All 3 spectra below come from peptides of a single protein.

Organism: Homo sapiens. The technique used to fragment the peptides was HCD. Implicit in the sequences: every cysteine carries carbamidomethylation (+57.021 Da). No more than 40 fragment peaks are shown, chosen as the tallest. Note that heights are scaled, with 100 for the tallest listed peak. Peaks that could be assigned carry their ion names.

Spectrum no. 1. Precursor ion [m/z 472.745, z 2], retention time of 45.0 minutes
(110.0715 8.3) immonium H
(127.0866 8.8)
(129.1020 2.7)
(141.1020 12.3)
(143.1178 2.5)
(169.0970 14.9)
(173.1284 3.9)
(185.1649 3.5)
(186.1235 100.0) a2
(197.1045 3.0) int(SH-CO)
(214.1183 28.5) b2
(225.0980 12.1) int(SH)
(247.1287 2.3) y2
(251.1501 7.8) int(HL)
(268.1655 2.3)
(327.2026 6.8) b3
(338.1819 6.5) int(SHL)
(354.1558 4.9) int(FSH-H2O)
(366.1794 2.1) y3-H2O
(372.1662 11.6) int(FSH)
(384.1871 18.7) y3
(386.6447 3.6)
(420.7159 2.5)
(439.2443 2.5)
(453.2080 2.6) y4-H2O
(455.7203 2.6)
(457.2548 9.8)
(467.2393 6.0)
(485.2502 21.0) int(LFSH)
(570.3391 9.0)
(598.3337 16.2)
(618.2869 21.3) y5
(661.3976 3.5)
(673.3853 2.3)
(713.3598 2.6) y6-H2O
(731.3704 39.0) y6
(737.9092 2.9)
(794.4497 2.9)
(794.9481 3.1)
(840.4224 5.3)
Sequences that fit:
- NVLFSHLD | highly likely

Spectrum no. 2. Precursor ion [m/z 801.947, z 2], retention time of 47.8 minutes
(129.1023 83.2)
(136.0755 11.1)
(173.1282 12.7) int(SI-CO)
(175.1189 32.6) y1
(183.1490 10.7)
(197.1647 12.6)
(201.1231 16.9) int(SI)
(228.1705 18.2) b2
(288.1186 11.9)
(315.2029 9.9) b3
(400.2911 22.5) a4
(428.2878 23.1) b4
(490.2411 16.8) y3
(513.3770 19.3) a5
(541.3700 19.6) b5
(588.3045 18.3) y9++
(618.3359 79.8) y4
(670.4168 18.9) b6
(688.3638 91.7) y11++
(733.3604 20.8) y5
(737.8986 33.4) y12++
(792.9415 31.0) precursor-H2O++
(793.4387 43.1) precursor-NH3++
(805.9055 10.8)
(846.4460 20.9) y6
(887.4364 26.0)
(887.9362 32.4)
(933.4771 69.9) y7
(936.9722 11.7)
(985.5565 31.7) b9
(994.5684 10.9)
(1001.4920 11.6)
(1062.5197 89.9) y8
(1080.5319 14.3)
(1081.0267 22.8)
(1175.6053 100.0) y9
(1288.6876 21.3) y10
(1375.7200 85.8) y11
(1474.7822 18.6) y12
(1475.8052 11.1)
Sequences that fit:
- KVSILESLDKWER | almost certain

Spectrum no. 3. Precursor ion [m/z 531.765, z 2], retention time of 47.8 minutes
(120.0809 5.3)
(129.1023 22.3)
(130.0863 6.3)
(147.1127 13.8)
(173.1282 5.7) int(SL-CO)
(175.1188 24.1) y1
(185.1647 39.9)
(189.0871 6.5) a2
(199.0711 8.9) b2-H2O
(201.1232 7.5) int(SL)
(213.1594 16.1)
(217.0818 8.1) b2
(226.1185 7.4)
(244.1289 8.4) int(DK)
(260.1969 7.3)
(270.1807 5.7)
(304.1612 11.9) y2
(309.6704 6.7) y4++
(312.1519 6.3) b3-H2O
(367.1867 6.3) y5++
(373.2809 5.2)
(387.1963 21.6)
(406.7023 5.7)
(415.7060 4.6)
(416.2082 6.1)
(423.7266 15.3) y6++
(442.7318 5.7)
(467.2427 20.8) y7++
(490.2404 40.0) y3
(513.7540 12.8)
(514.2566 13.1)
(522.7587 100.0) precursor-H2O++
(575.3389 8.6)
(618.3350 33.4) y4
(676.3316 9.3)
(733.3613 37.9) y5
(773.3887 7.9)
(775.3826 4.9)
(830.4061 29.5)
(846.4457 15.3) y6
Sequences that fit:
- ESLDKWER | almost certain

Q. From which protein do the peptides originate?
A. cAMP-dependent protein kinase type I-alpha regulatory subunit (PRKAR1A, P10644).

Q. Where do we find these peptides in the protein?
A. NVLFSHLD (135-142), KVSILESLDKWER (252-264), ESLDKWER (257-264).

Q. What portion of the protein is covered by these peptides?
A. They cover 6% of the protein, 21 of its 381 residues.